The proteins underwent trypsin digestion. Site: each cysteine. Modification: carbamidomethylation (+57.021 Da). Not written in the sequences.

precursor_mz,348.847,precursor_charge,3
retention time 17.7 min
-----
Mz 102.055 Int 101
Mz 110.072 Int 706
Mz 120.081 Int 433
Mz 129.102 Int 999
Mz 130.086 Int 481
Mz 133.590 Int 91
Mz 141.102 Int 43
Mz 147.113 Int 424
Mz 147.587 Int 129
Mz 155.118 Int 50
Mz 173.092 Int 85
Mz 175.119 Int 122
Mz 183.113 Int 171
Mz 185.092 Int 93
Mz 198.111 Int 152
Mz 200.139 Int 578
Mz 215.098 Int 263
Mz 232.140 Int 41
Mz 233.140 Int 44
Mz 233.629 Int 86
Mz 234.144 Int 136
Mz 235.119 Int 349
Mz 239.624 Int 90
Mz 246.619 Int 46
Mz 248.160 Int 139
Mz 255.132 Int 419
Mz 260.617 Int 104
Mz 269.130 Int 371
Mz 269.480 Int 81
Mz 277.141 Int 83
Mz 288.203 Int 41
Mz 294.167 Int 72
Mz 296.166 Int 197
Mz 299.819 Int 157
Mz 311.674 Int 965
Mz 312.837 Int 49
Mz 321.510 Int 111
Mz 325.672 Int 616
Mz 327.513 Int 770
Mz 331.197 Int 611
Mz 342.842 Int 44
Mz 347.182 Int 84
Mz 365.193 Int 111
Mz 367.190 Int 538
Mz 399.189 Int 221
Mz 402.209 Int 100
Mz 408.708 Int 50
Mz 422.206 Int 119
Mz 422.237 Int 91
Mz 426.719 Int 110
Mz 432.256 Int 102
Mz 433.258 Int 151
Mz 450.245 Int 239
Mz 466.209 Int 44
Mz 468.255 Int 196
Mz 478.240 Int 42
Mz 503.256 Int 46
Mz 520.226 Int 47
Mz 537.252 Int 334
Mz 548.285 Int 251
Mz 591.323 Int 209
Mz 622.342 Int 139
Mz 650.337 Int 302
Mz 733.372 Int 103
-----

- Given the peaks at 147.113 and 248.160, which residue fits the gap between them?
  Observed difference: 101.047. Matching residue: threonine (T). Residue mass: 101.048.

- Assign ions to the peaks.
  E immonium 102.055
H immonium 110.072
y1-H2O 129.102
y1-NH3 130.086
y1 147.113
b2²⁺ 147.587
y2 248.160
b4-NH3²⁺ 260.617
b4²⁺ 269.130
b2-NH3 277.141
b2 294.167
b5²⁺ 325.672
p-CH4SO³⁺ 327.513
y3-CH4SO 331.197
p-H2O³⁺ 342.842
b6²⁺ 399.189
b4-NH3 520.226
b4 537.252
a5 622.342
b5 650.337
b6-CH4SO 733.372

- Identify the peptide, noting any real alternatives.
  HRENIM(+15.99)TK [very high, 98%]

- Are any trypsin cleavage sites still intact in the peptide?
  The missed-cleavage count is 1, with no cut after R2.

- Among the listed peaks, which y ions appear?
  y1 and y2.